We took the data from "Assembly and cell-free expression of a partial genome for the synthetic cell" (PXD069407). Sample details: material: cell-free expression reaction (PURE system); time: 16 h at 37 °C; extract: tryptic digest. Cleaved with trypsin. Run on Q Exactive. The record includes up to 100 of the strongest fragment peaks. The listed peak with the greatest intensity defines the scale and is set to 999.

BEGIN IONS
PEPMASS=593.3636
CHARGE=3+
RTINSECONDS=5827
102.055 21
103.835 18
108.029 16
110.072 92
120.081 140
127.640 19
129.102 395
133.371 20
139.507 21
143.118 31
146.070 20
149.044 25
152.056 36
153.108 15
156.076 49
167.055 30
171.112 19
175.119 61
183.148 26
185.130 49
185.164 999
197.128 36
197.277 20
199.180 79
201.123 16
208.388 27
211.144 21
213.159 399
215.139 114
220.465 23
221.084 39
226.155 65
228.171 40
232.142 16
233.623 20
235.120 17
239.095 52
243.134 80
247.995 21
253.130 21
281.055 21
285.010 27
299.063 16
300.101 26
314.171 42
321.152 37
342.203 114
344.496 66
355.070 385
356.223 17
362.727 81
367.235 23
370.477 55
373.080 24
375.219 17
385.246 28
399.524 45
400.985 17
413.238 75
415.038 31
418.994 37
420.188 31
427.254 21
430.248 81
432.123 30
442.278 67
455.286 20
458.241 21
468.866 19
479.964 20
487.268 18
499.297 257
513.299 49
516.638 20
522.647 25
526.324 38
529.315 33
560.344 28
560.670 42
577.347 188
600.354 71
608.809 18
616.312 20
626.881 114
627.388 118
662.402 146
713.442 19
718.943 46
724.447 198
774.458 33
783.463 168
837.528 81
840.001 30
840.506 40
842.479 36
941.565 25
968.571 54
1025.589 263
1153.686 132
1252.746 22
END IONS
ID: VIEIAVKGMLPKGPLGR (99%)
Mods: none; Matched intensity: 63%; Backbone bonds with an ion: 15 of 16; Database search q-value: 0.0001; Neutral mass: 1777.069 Da
Assignments: {"175.119": "y1", "232.142": "y2", "442.278": "y4", "499.297": "y5", "627.388": "y6", "724.447": "y7", "362.727": "y7^2", "837.528": "y8", "968.571": "y9", "1025.589": "y10", "513.299": "y10^2", "1153.686": "y11", "577.347": "y11^2", "1252.746": "y12", "626.881": "y12^2", "662.402": "y13^2", "718.943": "y14^2", "783.463": "y15^2", "522.647": "y15^3", "840.001": "y16^2", "213.159": "b2", "342.203": "b3", "455.286": "b4", "526.324": "b5", "774.458": "y15-18^2", "185.164": "a2", "143.118": "internal-AV-28", "171.112": "internal-AV", "183.148": "internal-LP-28", "185.130": "internal-IA", "211.144": "internal-LP", "215.139": "internal-IE-28", "226.155": "internal-PK", "228.171": "internal-VK", "243.134": "internal-IE", "314.171": "internal-EIA", "413.238": "internal-EIAV", "427.254": "internal-IEIA", "430.248": "internal-KGML", "102.055": "imm. E", "840.506": "y16^2 isotope"}